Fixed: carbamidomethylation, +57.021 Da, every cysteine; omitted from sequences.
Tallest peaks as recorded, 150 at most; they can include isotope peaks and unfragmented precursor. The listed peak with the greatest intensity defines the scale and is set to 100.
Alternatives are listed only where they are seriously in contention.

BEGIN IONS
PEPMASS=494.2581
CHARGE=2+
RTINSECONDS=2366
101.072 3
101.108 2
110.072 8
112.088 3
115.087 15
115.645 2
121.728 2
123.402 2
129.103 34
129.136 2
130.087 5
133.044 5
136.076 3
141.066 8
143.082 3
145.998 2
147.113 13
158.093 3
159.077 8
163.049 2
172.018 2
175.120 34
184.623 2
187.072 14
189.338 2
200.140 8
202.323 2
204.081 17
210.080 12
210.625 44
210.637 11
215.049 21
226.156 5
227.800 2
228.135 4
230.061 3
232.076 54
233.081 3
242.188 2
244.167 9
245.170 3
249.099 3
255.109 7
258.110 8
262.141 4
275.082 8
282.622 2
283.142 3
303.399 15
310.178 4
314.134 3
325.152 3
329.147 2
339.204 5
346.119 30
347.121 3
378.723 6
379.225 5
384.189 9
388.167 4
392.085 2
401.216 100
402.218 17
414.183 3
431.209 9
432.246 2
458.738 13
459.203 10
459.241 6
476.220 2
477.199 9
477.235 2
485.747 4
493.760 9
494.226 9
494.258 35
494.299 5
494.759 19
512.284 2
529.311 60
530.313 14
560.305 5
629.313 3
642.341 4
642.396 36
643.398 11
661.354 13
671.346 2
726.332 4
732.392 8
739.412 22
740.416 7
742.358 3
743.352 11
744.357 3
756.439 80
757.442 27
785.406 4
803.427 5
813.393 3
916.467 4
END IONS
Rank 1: ACNLKPER
Assignment confidence: 99%
Elemental formula: C40H70N14O13S; Theoretical neutral mass: 986.4967 Da; Intensity explained: 63%; Source protein: Glycerol-3-phosphate dehydrogenase (Gpo1, Q7K569); Protein positions: 447-454; Organism: Drosophila melanogaster; Order not shown by the fragments: P6-E7
Annotated peaks:
mz,ion
101.108,immonium K
112.088,immonium R-NH3
133.044,immonium C(cam)
158.093,y_1-NH3
175.120,y_1
200.140,internal NL-CO
204.081,a_2
226.156,internal KP
228.135,internal NL
232.076,b_2
233.081,b_2 isotope
242.188,internal LK
275.082,internal CN
346.119,b_3
347.121,b_3 isotope
378.723,y_6++
379.225,y_6++ isotope
384.189,y_3-NH3
388.167,internal CNL
401.216,y_3
402.218,y_3 isotope
431.209,a_4
458.738,y_7++
459.203,b_4
459.241,y_7++ isotope
485.747,parent-NH3++
494.258,parent++
494.759,parent++ isotope
512.284,y_4-NH3
529.311,y_4
530.313,y_4 isotope
642.396,y_5
643.398,y_5 isotope
739.412,y_6-NH3
740.416,y_6-NH3 isotope
756.439,y_6
757.442,y_6 isotope
785.406,a_7
813.393,b_7
916.467,y_7

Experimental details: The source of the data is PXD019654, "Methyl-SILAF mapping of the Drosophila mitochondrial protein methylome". The biological source of the sample is Drosophila melanogaster. Protease used: trypsin. Which fragmentation method? HCD.